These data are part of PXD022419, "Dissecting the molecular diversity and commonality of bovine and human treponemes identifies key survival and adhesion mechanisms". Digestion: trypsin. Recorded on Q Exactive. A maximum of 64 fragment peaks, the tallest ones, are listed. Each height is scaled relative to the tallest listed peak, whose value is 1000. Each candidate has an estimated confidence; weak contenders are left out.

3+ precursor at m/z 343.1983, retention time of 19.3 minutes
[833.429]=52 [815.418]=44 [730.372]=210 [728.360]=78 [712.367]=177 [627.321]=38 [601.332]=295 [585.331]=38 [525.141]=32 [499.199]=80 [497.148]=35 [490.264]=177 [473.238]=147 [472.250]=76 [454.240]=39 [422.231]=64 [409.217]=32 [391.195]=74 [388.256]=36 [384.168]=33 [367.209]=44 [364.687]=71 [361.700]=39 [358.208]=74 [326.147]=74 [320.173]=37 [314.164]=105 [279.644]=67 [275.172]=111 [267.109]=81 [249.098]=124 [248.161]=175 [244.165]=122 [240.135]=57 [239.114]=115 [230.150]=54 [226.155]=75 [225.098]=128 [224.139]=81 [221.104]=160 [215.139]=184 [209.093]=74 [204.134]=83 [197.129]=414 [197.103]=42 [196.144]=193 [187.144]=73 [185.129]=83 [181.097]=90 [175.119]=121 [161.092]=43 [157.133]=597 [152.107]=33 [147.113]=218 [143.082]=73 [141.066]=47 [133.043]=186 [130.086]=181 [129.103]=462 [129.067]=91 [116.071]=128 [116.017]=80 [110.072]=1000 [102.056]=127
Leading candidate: AILEKDNPK
Match probability: 0.99
Mods: none; Chemical formula: C45H78N12O15; Calculated mass: 1026.5710 Da; Mass error: +2.1 ppm; Share of listed intensity explained: 35%; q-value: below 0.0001; Protein: ABC transporter, substrate-binding protein, thiB family (FUT82_04110, A0A0B7GV61); Residues: 79-87; Precursor neutral mass: 1026.573 Da
Annotation: y1 at 147.113, y2 at 244.165, y3 at 358.208, y4 at 473.238, y5 at 601.332, y6 at 730.372, y7(2+) at 422.231, b2 at 185.129, y1-H2O at 129.103, y1-NH3 at 130.086, y2-H2O at 226.155, y6-H2O at 712.367, a2 at 157.133, imm. E at 102.056